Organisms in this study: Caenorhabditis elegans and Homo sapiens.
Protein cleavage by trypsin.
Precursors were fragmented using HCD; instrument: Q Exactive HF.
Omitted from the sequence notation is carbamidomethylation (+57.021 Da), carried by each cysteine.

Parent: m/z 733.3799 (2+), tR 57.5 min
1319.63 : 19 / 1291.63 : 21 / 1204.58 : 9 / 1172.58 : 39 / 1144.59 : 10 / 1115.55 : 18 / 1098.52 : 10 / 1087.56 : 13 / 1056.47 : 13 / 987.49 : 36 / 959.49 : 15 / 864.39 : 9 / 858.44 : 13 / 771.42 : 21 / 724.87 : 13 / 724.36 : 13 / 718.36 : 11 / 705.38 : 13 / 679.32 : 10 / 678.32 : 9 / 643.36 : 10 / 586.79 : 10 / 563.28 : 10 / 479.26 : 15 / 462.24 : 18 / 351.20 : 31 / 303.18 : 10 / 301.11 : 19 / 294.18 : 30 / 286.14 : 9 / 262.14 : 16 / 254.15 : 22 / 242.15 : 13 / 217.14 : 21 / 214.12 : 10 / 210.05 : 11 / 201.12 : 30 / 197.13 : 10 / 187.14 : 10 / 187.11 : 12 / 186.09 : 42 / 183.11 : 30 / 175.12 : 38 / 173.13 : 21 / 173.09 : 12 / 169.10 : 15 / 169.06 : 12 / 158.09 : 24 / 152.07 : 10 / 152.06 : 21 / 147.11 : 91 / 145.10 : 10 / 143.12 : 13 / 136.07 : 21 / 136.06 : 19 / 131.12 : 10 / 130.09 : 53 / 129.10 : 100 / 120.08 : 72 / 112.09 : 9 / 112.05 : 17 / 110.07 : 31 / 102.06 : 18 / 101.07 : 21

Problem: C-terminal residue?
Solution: Lysine (K).

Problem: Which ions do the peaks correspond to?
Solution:
101.07: imm. Q
102.06: imm. E
112.09: imm. R-NH3
120.08: imm. F
129.10: y1-H2O
130.09: y1-NH3
147.11: y1
158.09: internal-QG-CO
186.09: internal-QG
217.14: a2
242.15: internal-IQ
294.18: y2
351.20: y3
462.24: y4-NH3
479.26: y4
586.79: b10²⁺
643.36: b5
678.32: y6-NH3
724.36: p-H2O²⁺
724.87: p-NH3²⁺
771.42: b6
858.44: b7
987.49: b8
1087.56: a9
1098.52: b9-NH3
1115.55: b9
1172.58: b10
1204.58: y10-NH3
1319.63: b11

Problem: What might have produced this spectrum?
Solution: MIREIQSEQGFK
How sure: very strong

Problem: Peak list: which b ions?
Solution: b5, b6, b7, b8, b9, b10 and b11.

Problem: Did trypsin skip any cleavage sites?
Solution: Yes, 1; the enzyme did not cut after R3.